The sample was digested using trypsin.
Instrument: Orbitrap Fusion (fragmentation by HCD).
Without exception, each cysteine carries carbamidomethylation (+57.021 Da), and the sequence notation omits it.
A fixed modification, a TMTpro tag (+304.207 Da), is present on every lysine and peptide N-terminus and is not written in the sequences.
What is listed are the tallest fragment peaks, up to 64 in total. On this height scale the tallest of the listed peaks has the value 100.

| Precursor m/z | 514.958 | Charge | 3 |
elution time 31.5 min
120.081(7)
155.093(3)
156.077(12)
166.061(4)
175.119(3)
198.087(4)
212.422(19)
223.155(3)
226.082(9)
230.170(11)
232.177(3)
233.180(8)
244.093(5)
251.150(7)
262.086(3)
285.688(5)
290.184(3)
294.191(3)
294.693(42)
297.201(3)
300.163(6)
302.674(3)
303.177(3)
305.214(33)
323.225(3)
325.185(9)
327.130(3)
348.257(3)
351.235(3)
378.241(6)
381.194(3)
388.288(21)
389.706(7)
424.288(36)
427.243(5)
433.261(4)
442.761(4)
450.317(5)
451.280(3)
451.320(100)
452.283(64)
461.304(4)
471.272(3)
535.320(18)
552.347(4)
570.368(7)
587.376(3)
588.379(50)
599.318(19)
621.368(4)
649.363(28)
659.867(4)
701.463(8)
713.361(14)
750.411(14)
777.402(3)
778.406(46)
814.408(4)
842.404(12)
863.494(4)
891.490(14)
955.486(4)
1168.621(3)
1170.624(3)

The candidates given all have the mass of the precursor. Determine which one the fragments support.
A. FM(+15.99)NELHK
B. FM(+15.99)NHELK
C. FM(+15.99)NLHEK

A, which is FM(+15.99)NELHK. The counts of b and y ions that match are 10 for A, 4 for B and 4 for C.

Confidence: almost certain
Interpreted peaks: 120.081 immonium F; 223.155 int. LH-28; 226.082 int. NE-18; 244.093 int. NE; 251.150 int. LH; 262.086 int. M(+15.99)N; 294.693 y2^2; 305.214 whole tag; 351.235 y3^2; 424.288 a1; 451.320 y1; 452.283 b1; 535.320 b2-64; 570.368 y2-18; 588.379 y2; 599.318 b2; 649.363 b3-64; 701.463 y3; 713.361 b3; 778.406 b4-64; 814.408 a4; 842.404 b4; 891.490 b5-64; 955.486 b5